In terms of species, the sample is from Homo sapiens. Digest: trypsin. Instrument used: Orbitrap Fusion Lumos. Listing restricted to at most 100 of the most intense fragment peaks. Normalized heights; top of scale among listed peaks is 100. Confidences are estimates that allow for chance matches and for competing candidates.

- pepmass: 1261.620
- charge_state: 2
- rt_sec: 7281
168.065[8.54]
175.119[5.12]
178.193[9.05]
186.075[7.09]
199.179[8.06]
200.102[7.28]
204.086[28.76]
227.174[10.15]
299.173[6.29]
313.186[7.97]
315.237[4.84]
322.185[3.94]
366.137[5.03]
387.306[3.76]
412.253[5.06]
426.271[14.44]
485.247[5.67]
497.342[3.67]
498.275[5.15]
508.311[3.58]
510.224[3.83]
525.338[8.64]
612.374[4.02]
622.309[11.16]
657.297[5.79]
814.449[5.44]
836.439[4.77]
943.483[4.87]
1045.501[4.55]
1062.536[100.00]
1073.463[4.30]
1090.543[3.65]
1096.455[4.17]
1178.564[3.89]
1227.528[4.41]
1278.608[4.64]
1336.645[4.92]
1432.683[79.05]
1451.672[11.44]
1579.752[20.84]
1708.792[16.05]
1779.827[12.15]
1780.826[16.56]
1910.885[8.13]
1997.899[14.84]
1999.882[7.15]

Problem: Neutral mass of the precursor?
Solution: First m/z − 1.00728, then × 2: 2521.225 Da.

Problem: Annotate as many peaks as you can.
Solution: 175.119 -> y1 | 199.179 -> a2 | 200.102 -> internal AQ | 227.174 -> b2 | 299.173 -> internal AQV | 313.186 -> internal LAQ | 322.185 -> y2 | 412.253 -> internal LAQV | 426.271 -> b4 | 485.247 -> y3 | 497.342 -> a5 | 508.311 -> b5-NH3 | 525.338 -> b5 | 612.374 -> b6 | 622.309 -> y4 | 814.449 -> b8 | 836.439 -> y6 | 943.483 -> b9 | 1045.501 -> y8-NH3 | 1062.536 -> y8 | 1090.543 -> b10 | 1278.608 -> y10 | 1432.683 -> y12 | 1579.752 -> y13 | 1708.792 -> y14 | 1779.827 -> y15 | 1780.826 -> y15+i | 1910.885 -> y16 | 1997.899 -> y17

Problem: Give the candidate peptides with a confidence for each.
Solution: {"LLAQVSMAEFPGTDPETLHYFR": "99%"}

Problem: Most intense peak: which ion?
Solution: The ion y8 accounts for m/z 1062.536: the last 8 residues (PETLHYFR), charge 1+.